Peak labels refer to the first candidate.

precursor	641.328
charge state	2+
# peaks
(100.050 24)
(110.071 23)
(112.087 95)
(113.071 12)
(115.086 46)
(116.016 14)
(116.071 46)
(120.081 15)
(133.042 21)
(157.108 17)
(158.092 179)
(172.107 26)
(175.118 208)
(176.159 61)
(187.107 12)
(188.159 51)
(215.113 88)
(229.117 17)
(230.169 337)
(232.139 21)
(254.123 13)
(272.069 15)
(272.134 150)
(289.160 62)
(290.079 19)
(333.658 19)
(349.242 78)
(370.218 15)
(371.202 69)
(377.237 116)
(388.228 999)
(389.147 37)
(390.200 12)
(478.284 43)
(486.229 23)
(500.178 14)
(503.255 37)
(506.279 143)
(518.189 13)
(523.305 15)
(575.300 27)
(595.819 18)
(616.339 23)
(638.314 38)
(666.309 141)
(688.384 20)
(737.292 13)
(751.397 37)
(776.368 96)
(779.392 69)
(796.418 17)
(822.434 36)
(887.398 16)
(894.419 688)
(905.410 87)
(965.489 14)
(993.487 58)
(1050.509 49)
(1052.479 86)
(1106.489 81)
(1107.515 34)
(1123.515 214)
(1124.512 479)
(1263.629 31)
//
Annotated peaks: 112.087 is imm. R-NH3, 120.081 is imm. F, 133.042 is imm. C(cam), 157.108 is y1-H2O, 158.092 is y1-NH3, 175.118 is y1, 215.113 is y2-NH3, 229.117 is internal LD, 230.169 is cleaved tag, 232.139 is y2, 272.069 is internal EC[Carbamidomethyl]-H2O, 272.134 is y3-NH3, 289.160 is y3, 290.079 is internal EC[Carbamidomethyl], 349.242 is a1, 370.218 is y4-H2O, 371.202 is y4-NH3, 377.237 is b1, 388.228 is y4, 389.147 is internal C[Carbamidomethyl]LD, 478.284 is a2, 486.229 is y5-NH3, 503.255 is y5, 506.279 is b2, 518.189 is internal EC[Carbamidomethyl]LD, 616.339 is y6, 638.314 is a3, 666.309 is b3, 751.397 is a4, 776.368 is y7, 779.392 is b4, 887.398 is y8-H2O, 894.419 is b5, 905.410 is y8, 965.489 is a6, 993.487 is b6, 1050.509 is b7
Proposed peptides:
* [TMT6plex]-FEC[Carbamidomethyl]LDVGGR, 0.99
Mods: a TMT 6/10/11-plex tag on the N-terminus and carbamidomethylation on C3; Formula: C52[13C]4H89N14[15N]O17S; Calculated mass: 1280.6386 Da; Share of listed intensity explained: 74%; Bond coverage: 8 of 8; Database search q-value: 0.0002; Protein's organism: Nematostella vectensis; Residues the ladder does not order: none

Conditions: The sample was obtained from Nematostella vectensis. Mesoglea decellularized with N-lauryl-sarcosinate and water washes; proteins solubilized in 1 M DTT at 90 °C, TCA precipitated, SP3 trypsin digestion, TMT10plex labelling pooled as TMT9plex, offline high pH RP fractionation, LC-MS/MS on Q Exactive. Sample conditions: material: decellularized mesoglea (extracellular matrix). The proteins underwent trypsin digestion. Tandem mass spectra were obtained on Q Exactive.